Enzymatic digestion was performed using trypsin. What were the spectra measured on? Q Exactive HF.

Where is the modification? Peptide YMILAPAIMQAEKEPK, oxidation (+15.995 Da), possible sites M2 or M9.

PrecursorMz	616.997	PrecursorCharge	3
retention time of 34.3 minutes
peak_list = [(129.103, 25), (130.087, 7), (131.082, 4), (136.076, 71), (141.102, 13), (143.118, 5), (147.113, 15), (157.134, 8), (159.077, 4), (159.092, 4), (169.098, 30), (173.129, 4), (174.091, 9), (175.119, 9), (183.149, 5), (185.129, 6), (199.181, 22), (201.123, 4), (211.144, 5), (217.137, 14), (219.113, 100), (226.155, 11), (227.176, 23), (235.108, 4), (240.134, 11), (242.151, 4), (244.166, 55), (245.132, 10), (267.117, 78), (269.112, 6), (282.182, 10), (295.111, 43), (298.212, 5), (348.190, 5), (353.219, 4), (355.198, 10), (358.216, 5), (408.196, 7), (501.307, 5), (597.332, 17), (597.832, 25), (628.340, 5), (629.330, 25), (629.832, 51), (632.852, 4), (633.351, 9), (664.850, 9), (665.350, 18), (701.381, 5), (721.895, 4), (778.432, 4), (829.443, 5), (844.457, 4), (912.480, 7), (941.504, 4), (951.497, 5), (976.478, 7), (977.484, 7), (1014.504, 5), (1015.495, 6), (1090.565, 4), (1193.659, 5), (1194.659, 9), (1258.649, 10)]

It is M9, and not M2, that fits b2+ at 295.111, y11++ at 629.330 and y12++ at 664.850. The modification is placed on M9, which gives YMILAPAIM[+15.9949]QAEKEPK.

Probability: 99%
What each peak is: 147.11 y1+, 244.17 y2+, 501.31 y4+, 701.38 y6+, 829.44 y7+, 976.48 y8+, 629.33 y11++, 664.85 y12++, 295.11 b2+, 408.20 b3+, 129.10 y1-H2O+, 130.09 y1-NH3+, 226.16 y2-H2O+, 355.20 y3-H2O+, 242.15 y4-H2O++, 912.48 y8-CH4SO+, 1193.66 y11-CH4SO+, 597.33 y11-CH4SO++, 632.85 y12-CH4SO++, 267.12 a2+, 240.13 APA internal, 282.18 LAP internal, 298.21 ILA internal, 353.22 LAPA internal, 358.22 MIL internal, 136.08 Imm-Y, 597.83 y11-CH4SO++ isotope, 977.48 y8+ isotope